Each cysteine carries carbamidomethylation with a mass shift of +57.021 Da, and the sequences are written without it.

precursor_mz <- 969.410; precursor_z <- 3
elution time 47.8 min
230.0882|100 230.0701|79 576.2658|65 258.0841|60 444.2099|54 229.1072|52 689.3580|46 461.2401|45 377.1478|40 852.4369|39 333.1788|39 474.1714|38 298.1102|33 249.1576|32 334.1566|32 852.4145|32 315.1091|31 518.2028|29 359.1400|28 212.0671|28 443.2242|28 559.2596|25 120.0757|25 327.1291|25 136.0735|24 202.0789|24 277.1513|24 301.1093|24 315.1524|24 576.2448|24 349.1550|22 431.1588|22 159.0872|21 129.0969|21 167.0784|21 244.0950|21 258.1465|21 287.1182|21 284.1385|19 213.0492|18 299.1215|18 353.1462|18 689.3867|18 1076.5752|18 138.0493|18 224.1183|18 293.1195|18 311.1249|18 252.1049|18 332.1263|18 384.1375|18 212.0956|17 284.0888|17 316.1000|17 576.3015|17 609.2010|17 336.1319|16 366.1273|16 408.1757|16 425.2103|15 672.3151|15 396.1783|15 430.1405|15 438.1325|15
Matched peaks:
y3 +GEK	333.1788
y4 +Q	461.2401
y5 +D	576.2658
y7 +YI	852.4145
b3 +DNF	377.1478
y2-H2O	258.1465
y4-H2O	443.2242
y4-NH3	444.2099
b2-H2O	212.0671
b2-NH3	213.0492
b3-H2O	359.1400
a3	349.1550
int. GPC	315.1091
int. PCSE	474.1714
Best hit: DNFWQM[Oxidation]GDSGPCGPCSEIYIDQGEK
Estimated probability: 90%
Theoretical neutral mass: 2905.1629 Da; Explained intensity: 28%; Cleavages seen: 5 of 24; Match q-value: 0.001; From protein: Alanine--tRNA ligase (alaS, P56452); Taxon: Helicobacter pylori

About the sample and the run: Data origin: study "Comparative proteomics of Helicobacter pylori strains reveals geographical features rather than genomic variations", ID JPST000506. Sample conditions: organism: Helicobacter pylori. Digest: trypsin.